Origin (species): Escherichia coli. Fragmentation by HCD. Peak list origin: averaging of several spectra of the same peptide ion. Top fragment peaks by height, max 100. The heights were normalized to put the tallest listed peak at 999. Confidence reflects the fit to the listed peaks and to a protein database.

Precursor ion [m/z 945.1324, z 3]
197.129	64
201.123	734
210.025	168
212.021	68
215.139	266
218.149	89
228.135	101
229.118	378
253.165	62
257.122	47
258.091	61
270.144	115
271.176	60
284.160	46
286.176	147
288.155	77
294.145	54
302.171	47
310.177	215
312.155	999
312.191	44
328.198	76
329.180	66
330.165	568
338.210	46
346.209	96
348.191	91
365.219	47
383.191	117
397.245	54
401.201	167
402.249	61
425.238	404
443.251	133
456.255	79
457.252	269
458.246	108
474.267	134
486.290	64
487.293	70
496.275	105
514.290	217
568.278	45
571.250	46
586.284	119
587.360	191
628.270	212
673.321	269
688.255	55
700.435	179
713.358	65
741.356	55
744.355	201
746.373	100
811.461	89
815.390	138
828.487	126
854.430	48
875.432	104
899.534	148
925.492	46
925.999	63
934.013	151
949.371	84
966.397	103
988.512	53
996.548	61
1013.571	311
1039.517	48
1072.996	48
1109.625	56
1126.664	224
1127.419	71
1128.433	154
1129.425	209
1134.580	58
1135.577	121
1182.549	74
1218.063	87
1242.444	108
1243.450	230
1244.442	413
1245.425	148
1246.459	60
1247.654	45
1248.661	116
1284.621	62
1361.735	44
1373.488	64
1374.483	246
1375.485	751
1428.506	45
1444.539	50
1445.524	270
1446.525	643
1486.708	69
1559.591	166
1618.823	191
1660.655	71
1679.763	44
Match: ALYC(+57.02)TENNPPFDN(+0.98)GLLNAQLLQQAK (fair, 70%); or ALYC(+57.02)TEN(+0.98)NPPFDNGLLNAQLLQQAK (speculative, 10%); or ALYC(+57.02)TENN(+0.98)PPFDNGLLNAQLLQQAK (speculative, 10%)
The peaks do not settle the modification site.
Organism: Escherichia coli
Assigned peaks under the best match:
| m/z | ion |
|---|---|
| 201.123 | y2-17 |
| 1013.571 | y9 |
| 1126.664 | y10 |
| 587.360 | y5 |
| 700.435 | y6 |
| 899.534 | y8 |
| 474.267 | y4 |
| 828.487 | y7 |
| 966.397 | b8 |
| 346.209 | y3 |
| 348.191 | b3 |
| 218.149 | y2 |
| 811.461 | y7-17 |
| 949.371 | b8-17 |
| 456.255 | y4-18 |
| 328.198 | y3-18 |
| 329.180 | y3-17 |
| 925.999 | y17-17^2 |
| 996.548 | y9-17 |
| 1109.625 | y10-17 |
| 925.492 | y17-18^2 |